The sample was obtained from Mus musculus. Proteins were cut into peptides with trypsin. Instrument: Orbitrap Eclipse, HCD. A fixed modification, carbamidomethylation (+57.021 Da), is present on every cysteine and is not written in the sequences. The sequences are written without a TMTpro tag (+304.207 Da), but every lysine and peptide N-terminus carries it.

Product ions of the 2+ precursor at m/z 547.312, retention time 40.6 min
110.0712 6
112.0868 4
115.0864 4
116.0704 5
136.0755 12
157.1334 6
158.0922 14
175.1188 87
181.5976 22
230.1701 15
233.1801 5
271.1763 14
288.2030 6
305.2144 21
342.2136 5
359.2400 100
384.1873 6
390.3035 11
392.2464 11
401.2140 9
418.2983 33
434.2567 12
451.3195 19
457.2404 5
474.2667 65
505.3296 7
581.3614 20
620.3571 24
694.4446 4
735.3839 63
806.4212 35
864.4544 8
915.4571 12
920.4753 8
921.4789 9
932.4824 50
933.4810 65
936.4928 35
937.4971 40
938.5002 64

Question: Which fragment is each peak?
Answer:
175.1188 y1 +R
288.2030 y2 +L
359.2400 y3 +A
474.2667 y4 +D
392.2464 b1 +S
505.3296 b2 +L
620.3571 b3 +D
735.3839 b4 +D
806.4212 b5 +A
158.0922 y1-17
271.1763 y2-17
342.2136 y3-17
457.2404 y4-17
112.0868 imm. R-17
305.2144 cleaved tag

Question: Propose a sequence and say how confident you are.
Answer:
* SLDDALR: 0.99